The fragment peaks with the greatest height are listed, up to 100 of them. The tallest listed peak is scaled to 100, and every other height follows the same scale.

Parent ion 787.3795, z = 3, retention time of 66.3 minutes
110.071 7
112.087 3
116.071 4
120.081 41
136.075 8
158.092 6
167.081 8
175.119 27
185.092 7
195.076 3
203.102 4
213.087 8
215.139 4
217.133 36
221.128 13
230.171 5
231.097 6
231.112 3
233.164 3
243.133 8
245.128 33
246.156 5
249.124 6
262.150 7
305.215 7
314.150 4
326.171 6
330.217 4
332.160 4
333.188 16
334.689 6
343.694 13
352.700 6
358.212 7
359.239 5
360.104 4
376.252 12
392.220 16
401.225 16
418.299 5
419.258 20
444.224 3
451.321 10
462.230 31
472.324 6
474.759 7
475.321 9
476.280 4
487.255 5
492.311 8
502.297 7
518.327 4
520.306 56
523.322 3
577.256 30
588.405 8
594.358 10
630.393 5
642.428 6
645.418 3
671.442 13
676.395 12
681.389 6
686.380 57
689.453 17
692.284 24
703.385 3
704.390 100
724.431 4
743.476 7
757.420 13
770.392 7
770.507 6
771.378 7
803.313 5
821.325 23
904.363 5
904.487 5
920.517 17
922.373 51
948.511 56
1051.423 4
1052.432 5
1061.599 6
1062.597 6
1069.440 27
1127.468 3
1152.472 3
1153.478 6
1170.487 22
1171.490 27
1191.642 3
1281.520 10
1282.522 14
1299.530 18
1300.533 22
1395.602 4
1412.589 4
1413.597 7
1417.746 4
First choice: [+304.2071]-NTPSPFIETFTEDDEASR
Match confidence: 99%
Competing matches: n/a
Molecular formula: C96[13C]7H155N23[15N]2O38
Calculated mass: 2359.1140 Da
Intensity explained: 75%
From protein: Glutamate--cysteine ligase catalytic subunit (GCLC, P48506)
Protein positions: 212-229
Species: Homo sapiens
Measured neutral mass: 2359.117 Da
Order not fixed by the main ion series: P3-S4, P5-F6
Ions assigned:
  175.119 y1
  262.150 y2
  333.188 y3
  462.230 y4
  577.256 y5
  692.284 y6
  821.325 y7
  922.373 y8
  1069.440 y9
  1170.487 y10
  1299.530 y11
  419.258 b1
  520.306 b2
  704.390 b4
  948.511 b6
  1061.599 b7
  158.092 y1-NH3
  444.224 y4-H2O
  803.313 y7-H2O
  904.363 y8-H2O
  1051.423 y9-H2O
  1152.472 y10-H2O
  1281.520 y11-H2O
  1395.602 y12-NH3
  502.297 b2-H2O
  686.380 b4-H2O
  492.311 a2
  676.395 a4
  920.517 a6
  167.081 internal-PS-H2O
  185.092 internal-PS
  203.102 internal-ET-CO
  213.087 internal-ET-H2O
  215.139 internal-IE-CO
  217.133 internal-PF-CO
  221.128 internal-TF-CO
  231.097 internal-ET
  231.112 internal-TF-H2O
  243.133 internal-IE
  245.128 internal-PF
  249.124 internal-TF
  314.150 internal-SPF-H2O
  332.160 internal-SPF
  358.212 internal-PFI
  360.104 internal-EDD
  487.255 internal-PFIE
  112.087 immonium R-NH3
  120.081 immonium F
  305.215 cleaved tag
  1052.432 y9-H2O iso1
  1062.597 b7 iso1
  1171.490 y10 iso1
  1282.522 y11-H2O iso1
  1300.533 y11 iso1

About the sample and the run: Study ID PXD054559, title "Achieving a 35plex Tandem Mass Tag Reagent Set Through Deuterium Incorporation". The sample derives from Homo sapiens. Experimental condition: material: cells. Enzymatic digestion was performed using trypsin. Ions fragmented via HCD.